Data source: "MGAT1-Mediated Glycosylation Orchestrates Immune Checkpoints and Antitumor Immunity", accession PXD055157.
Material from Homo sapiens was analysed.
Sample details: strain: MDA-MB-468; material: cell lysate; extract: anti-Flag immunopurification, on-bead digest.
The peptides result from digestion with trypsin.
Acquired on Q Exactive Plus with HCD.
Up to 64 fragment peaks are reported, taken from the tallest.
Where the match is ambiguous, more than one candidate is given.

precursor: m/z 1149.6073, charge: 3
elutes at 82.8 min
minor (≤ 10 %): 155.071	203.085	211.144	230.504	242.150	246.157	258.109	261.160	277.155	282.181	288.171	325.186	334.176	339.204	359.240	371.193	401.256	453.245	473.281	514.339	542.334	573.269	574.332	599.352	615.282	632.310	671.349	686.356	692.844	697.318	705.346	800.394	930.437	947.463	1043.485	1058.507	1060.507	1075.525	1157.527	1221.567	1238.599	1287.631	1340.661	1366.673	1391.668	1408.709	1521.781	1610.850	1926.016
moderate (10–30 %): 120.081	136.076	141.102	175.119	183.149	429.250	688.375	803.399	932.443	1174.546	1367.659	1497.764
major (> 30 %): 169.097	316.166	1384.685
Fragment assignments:
* 175.119 = y1
* 246.157 = y2
* 359.240 = y3
* 473.281 = y4
* 574.332 = y5
* 688.375 = y6
* 803.399 = y7
* 932.443 = y8
* 1060.507 = y9
* 1174.546 = y10
* 1287.631 = y11
* 1384.685 = y12
* 692.844 = y12(2+)
* 1497.764 = y13
* 1610.850 = y14
* 1926.016 = y17
* 203.085 = b2
* 316.166 = b3
* 573.269 = b5
* 686.356 = b6
* 800.394 = b7
* 947.463 = b8
* 1075.525 = b10
* 1238.599 = b11
* 1408.709 = b13
* 1521.781 = b14
* 671.349 = y6-17
* 1043.485 = y9-17
* 1157.527 = y10-17
* 1366.673 = y12-18
* 1367.659 = y12-17
* 930.437 = b8-17
* 1058.507 = b10-17
* 1221.567 = b11-17
* 1391.668 = b13-17
* 288.171 = a3
* 141.102 = int(PA-28)
* 169.097 = int(PA)
* 183.149 = int(LP-28)
* 211.144 = int(LP)
* 242.150 = int(LQ)
* 258.109 = int(QE)
* 261.160 = int(FL)
* 277.155 = int(YL)
* 282.181 = int(LPA)
* 325.186 = int(PLN)
* 334.176 = int(YLG)
* 339.204 = int(GLPA)
* 371.193 = int(LQE)
* 429.250 = int(LPAF)
* 453.245 = int(PLNQ)
* 542.334 = int(PAFLL)
* 697.318 = int(PLNQED)
* 120.081 = imm F
* 136.076 = imm Y
Proposed peptide: AMLQELNFGAYLGLPAFLLPLNQEDNTNLAR
Posterior probability: 99%
Precursor error: +8.6 ppm; Explained intensity: 94%; Bonds covered: 24 of 30; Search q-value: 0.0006; Protein match: Protein arginine N-methyltransferase 5 (PRMT5, O14744); Location: 106-136; Species: Homo sapiens; Measured neutral mass: 3445.800 Da; Termini: one end was not made by the enzyme; Residues whose order the peaks leave open: A1-M2, Q4-E5, G9-A10, L12-G13, P15-F17